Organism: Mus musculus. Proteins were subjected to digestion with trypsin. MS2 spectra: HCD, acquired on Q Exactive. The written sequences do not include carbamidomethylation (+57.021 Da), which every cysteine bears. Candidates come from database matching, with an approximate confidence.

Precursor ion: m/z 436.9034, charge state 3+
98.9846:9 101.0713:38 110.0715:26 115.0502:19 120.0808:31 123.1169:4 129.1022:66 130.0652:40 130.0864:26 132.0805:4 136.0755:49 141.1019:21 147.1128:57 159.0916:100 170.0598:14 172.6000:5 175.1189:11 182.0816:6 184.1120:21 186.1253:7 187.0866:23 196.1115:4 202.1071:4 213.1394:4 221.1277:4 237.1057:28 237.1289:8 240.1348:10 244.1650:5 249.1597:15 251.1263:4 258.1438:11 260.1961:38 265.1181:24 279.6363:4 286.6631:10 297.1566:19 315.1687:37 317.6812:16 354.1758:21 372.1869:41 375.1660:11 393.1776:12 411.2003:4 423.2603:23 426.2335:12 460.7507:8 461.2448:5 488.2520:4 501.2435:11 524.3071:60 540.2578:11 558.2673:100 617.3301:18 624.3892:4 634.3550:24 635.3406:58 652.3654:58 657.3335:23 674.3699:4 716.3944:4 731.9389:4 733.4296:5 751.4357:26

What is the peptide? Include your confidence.
K(+114.04)EWVQTYIK (firm)

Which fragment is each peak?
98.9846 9 n/a
101.0713 38 immonium Q
110.0715 26 n/a
115.0502 19 n/a
120.0808 31 n/a
123.1169 4 n/a
129.1022 66 y(1)-H2O
130.0652 40 n/a
130.0864 26 y(1)-NH3
132.0805 4 n/a
136.0755 49 immonium Y
141.1019 21 n/a
147.1128 57 y(1)
159.0916 100 immonium W
170.0598 14 n/a
172.6000 5 n/a
175.1189 11 n/a
182.0816 6 n/a
184.1120 21 n/a
186.1253 7 n/a
187.0866 23 n/a
196.1115 4 n/a
202.1071 4 n/a
213.1394 4 n/a
221.1277 4 n/a
237.1057 28 n/a
237.1289 8 n/a
240.1348 10 n/a
244.1650 5 n/a
249.1597 15 n/a
251.1263 4 n/a
258.1438 11 n/a
260.1961 38 y(2)
265.1181 24 internal TY
279.6363 4 b(3)²⁺
286.6631 10 n/a
297.1566 19 n/a
315.1687 37 n/a
317.6812 16 y(5)-H2O²⁺
354.1758 21 b(2)-H2O
372.1869 41 b(2)
375.1660 11 internal QTY-H2O
393.1776 12 internal QTY
411.2003 4 n/a
423.2603 23 y(3)
426.2335 12 n/a
460.7507 8 y(7)-NH3²⁺
461.2448 5 n/a
488.2520 4 n/a
501.2435 11 n/a
524.3071 60 y(4)
540.2578 11 b(3)-H2O
558.2673 100 b(3)
617.3301 18 n/a
624.3892 4 n/a
634.3550 24 y(5)-H2O
635.3406 58 y(5)-NH3
652.3654 58 y(5)
657.3335 23 b(4)
674.3699 4 n/a
716.3944 4 n/a
731.9389 4 n/a
733.4296 5 y(6)-H2O
751.4357 26 y(6)

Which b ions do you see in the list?
b2, b3 and b4.